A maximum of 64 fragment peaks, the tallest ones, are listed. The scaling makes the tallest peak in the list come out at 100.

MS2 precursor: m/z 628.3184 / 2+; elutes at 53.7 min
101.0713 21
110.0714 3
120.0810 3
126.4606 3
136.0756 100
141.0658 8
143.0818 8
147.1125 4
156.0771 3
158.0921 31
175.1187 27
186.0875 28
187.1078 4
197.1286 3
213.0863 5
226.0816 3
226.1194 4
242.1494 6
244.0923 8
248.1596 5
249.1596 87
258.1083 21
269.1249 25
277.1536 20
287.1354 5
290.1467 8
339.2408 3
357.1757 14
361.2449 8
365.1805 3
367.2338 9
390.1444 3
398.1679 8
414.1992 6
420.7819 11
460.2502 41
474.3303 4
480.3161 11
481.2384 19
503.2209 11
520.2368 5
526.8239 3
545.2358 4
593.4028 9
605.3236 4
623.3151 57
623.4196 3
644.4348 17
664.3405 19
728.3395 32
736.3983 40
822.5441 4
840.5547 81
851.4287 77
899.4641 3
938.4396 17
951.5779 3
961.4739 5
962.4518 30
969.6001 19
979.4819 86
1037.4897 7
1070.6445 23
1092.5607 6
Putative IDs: {"YLQDLYGLDR": "99%"}
Molecular formula: C57H86N14O18; Monoisotopic mass: 1254.6245 Da; Share of listed intensity explained: 60%; Cleavages seen: 8 of 9; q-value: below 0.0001; From protein: AB hydrolase-1 domain-containing protein (SMACR_02069, A0A8S8ZSD8); Organism: Sordaria macrospora; Neutral mass: 1254.622 Da; Stretches of unproven order: G7-L8
Peak labels: Imm-Q = 101.0713, Imm-Y = 136.0756, y(1)-NH3 = 158.0921, y(1) = 175.1187, int LQ = 242.1494, int QD = 244.0923, a(2) = 249.1596, b(2) = 277.1536, y(2) = 290.1467, int LQD = 357.1757, y(4) = 460.2502, y(8)-H2O^2 = 481.2384, b(4) = 520.2368, y(5) = 623.3151, y(6) = 736.3983, y(7) = 851.4287, y(8)-H2O = 961.4739, y(8)-NH3 = 962.4518, y(8) = 979.4819, y(9) = 1092.5607
Apparently also in the isolation window: NATEPVGLILTK/2 at m/z 628.37, with y(1) = 147.1125, b(2) = 186.0875, y(2) = 248.1596, b(3) = 287.1354, y(3) = 361.2449, y(4) = 474.3303, y(6) = 644.4348, y(8) = 840.5547, y(9) = 969.6001, y(10) = 1070.6445

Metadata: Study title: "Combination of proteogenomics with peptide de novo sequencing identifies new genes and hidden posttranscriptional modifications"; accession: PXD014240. In terms of species, the sample is from Sordaria macrospora. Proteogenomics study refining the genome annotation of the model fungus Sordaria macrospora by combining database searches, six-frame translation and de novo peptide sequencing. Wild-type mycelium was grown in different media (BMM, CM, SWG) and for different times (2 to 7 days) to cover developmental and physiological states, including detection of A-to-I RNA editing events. The sample: strain: R19027 (wild type); genotype: wild type; genome: PRJNA391581; material: mycelium; time: 7 days; medium: BMM liquid medium; method: trypsin digestion, pH 8. Proteins were proteolysed with trypsin.